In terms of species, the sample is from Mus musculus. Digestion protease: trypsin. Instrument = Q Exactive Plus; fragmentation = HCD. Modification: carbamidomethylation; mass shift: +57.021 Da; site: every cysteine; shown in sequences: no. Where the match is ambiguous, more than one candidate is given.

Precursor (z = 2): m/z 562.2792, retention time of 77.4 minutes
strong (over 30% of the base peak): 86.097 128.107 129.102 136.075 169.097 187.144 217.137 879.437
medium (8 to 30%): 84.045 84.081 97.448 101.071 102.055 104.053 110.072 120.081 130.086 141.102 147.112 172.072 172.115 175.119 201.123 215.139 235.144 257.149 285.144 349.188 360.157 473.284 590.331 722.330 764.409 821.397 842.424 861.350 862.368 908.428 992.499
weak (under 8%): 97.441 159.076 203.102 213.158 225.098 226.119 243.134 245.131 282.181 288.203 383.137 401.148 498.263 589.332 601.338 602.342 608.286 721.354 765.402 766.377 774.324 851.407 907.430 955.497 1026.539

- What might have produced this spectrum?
  MLDYQGLQR
Assignment confidence: very high

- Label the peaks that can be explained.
  84.045 [imm Q-NH3], 86.097 [imm L/I], 101.071 [imm Q], 104.053 [imm M], 136.075 [imm Y], 175.119 [y1], 217.137 [a2], 245.131 [b2], 360.157 [b3], 473.284 [y4], 601.338 [y5], 764.409 [y6], 821.397 [b7], 879.437 [y7], 992.499 [y8]

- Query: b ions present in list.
  b2, b3 and b7.

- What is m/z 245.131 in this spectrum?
  That peak, m/z 245.131, is b2: the first 2 residues (ML), charge 1+.

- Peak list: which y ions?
  y1, y4, y5, y6, y7 and y8.

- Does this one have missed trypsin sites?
  None.